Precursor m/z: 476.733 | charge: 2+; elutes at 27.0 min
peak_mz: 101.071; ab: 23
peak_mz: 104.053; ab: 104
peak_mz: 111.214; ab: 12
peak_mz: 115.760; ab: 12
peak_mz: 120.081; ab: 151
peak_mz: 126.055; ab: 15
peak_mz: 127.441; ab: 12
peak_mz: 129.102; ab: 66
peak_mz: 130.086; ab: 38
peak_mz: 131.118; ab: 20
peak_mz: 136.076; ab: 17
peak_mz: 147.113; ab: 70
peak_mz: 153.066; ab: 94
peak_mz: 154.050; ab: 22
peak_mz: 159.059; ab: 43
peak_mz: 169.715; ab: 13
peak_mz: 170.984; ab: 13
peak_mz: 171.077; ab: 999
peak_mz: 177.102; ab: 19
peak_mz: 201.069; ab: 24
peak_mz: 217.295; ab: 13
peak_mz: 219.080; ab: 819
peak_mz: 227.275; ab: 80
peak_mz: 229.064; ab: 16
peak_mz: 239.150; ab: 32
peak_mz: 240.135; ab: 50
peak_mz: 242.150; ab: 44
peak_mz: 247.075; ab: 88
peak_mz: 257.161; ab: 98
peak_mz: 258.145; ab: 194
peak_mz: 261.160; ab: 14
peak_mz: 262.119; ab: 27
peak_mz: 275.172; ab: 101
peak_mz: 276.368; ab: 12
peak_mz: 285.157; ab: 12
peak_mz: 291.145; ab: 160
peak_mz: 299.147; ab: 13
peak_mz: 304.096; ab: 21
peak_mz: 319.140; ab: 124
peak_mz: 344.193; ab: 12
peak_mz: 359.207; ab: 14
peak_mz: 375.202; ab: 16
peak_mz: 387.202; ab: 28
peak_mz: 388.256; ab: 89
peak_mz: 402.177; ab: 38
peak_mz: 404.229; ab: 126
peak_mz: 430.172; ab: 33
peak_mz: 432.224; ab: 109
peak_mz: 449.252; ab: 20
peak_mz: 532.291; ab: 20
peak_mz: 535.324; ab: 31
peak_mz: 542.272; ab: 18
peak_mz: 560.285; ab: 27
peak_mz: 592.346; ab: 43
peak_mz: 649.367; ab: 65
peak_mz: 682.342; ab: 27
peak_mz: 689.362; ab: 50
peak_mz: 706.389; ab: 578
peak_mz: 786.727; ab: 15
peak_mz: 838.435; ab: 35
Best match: DMGGGFLQK
Match probability: 99%
Mods: none | Intensity explained: 57% | Cleavages seen: 7 of 8
What each peak is:
- 101.07: Q immonium
- 104.05: M immonium
- 120.08: F immonium
- 129.10: y1-H2O
- 130.09: y1-NH3
- 147.11: y1
- 219.08: a2
- 229.06: b2-H2O
- 242.15: internal LQ
- 247.08: b2
- 257.16: y2-H2O
- 258.15: y2-NH3
- 261.16: internal FL
- 262.12: internal GGF
- 275.17: y2
- 304.10: b3
- 319.14: internal GGGF
- 375.20: internal GGFL
- 388.26: y3
- 535.32: y4
- 592.35: y5
- 649.37: y6
- 689.36: y7-NH3
- 706.39: y7

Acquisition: Proteolysis: trypsin. Which fragmentation method? HCD.